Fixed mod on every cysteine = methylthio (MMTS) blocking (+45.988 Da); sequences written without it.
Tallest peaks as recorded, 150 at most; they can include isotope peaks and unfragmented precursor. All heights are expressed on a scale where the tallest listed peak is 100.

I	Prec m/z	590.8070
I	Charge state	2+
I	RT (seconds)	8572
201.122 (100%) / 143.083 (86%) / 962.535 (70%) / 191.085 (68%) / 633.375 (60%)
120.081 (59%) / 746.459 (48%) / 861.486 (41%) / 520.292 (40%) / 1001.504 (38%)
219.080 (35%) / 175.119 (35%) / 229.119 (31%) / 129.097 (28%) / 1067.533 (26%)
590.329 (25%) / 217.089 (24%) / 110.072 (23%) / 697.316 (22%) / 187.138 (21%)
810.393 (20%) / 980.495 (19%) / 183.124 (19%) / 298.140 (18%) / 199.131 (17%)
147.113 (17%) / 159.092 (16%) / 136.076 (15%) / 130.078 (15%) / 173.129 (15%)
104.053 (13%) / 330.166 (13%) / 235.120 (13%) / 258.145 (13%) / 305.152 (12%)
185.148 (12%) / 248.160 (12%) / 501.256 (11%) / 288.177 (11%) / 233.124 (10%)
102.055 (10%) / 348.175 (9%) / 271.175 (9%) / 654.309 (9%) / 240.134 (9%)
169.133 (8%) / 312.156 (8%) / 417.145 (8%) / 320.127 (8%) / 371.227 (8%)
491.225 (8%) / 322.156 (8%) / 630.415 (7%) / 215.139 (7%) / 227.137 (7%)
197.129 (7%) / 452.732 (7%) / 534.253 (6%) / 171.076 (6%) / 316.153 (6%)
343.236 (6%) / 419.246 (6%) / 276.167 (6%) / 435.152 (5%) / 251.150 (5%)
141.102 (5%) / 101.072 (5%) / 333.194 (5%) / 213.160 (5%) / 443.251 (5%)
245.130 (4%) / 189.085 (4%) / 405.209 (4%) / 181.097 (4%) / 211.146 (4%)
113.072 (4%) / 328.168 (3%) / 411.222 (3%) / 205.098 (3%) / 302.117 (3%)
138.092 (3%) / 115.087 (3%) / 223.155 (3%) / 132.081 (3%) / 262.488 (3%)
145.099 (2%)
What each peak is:
imm M	104.05
y1	175.12
a2	191.09
b2	219.08
y2-NH3	271.18
b3-H2O	302.12
int(TDI-H2O)	312.16
b3	320.13
int(TDI)	330.17
b4-H2O	417.15
y3	419.25
b4	435.15
int(TDIL)	443.25
y4	520.29
y5	633.38
y6	746.46
y7	861.49
y8	962.54
Peptide candidates:
1) SMTDILTMLR	99%
Mods: none | Share of listed intensity explained: 33% | Protein's organism: Gallus gallus | Neutral mass: 1179.599 Da

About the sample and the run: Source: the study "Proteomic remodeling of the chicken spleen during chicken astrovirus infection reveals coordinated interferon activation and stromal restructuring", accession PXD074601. Source organism: Gallus gallus. Recorded for this sample: strain: specific-pathogen-free White Leghorn; material: spleen; time: 4 days post-infection. Cleaved with trypsin. Data acquired on Q Exactive.